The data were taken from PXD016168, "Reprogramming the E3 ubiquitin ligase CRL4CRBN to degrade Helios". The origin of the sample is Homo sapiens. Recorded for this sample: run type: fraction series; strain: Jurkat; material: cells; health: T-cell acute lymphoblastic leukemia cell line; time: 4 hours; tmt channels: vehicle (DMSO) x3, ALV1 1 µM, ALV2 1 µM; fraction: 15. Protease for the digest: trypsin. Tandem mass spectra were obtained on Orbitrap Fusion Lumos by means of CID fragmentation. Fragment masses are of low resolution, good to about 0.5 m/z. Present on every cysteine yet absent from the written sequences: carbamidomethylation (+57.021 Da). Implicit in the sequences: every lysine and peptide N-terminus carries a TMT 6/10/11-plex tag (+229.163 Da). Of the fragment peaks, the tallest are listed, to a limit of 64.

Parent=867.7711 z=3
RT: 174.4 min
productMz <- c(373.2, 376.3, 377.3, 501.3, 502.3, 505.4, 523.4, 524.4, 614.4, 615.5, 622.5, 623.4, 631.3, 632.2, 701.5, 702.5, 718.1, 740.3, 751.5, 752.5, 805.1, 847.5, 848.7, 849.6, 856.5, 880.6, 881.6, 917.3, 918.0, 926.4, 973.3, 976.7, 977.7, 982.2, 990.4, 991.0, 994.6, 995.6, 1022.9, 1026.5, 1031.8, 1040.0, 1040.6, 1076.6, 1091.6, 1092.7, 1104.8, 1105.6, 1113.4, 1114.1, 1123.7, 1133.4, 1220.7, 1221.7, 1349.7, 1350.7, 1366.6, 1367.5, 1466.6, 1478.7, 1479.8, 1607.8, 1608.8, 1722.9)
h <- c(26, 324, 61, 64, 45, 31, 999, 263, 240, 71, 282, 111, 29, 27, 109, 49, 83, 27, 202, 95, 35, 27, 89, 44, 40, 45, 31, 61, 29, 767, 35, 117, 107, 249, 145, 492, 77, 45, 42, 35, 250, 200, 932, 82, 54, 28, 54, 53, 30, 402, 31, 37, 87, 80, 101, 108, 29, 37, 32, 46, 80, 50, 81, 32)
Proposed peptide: ASLLSFQDEEEENEEVFK
Match confidence: 0.99
Modified residues: only the fixed ones
Elemental formula: C109[13C]8H179N23[15N]2O41
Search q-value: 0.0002
Protein: PAX3- and PAX7-binding protein 1 (PAXBP1, Q9Y5B6)
Species: Homo sapiens
Residues the ladder does not order: A1-L3
Peak annotations: {"376.3": "y1", "377.3": "y1 iso1", "501.3": "b3", "505.4": "y2-H2O", "523.4": "y2", "524.4": "y2 iso1", "614.4": "b4", "615.5": "b4 iso1", "622.5": "y3", "623.4": "y3 iso1", "701.5": "b5", "702.5": "b5 iso1", "751.5": "y4", "752.5": "y4 iso1", "848.7": "b6", "849.6": "b6 iso1", "880.6": "y5", "881.6": "y5 iso1", "926.4": "b14++", "976.7": "b7", "990.4": "b15++", "1040.0": "b16++", "1091.6": "b8", "1092.7": "b8 iso1", "1123.7": "y7", "1220.7": "b9", "1221.7": "b9 iso1", "1349.7": "b10", "1478.7": "b11", "1607.8": "b12", "1608.8": "y11-NH3"}